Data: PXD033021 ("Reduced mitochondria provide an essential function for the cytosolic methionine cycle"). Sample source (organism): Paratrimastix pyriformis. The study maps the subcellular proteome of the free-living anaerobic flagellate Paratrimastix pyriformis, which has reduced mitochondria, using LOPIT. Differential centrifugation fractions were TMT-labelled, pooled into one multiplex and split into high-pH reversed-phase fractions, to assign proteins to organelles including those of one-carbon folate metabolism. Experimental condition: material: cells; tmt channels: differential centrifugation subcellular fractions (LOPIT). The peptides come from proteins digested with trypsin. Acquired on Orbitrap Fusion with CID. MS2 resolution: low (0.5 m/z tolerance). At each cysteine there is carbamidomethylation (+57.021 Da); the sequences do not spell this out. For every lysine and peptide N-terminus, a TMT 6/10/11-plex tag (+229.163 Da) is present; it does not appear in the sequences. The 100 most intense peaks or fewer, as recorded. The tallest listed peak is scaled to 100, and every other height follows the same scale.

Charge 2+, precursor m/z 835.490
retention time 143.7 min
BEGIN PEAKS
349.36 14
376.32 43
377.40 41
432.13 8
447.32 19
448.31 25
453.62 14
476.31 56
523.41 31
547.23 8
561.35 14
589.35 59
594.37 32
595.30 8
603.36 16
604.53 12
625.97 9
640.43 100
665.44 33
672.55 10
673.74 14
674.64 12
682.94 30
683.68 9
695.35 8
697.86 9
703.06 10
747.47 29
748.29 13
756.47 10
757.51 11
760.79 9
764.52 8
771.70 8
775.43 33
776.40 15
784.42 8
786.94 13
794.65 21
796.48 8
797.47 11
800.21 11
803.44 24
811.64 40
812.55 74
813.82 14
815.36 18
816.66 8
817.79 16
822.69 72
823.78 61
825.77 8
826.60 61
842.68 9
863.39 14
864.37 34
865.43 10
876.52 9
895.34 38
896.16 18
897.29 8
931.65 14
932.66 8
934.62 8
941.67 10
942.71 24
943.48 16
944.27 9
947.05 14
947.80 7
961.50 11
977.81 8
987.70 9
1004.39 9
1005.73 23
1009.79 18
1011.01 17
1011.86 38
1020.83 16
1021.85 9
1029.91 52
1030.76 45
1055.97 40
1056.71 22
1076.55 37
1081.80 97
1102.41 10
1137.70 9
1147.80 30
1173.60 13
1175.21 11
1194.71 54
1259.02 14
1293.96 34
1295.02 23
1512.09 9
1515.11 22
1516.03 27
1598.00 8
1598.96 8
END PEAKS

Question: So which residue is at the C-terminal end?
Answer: Residue: lysine (K).

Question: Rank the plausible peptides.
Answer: FVIWTEAAFK
Probability: 99%

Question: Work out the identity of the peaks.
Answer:
376.32,y1
523.41,y2
594.37,y3
665.44,y4
794.65,y5
895.34,y6
1081.80,y7
1194.71,y8
1293.96,y9
476.31,b2
589.35,b3
775.43,b4
876.52,b5
1005.73,b6
1076.55,b7
1147.80,b8
757.51,b4-H2O
987.70,b6-H2O
349.36,a1
561.35,a3
747.47,a4
448.31,a2 or y6^2+
826.60,parent-H2O^2+
595.30,y3 isotope
776.40,b4 isotope
896.16,y6 isotope
1295.02,y9 isotope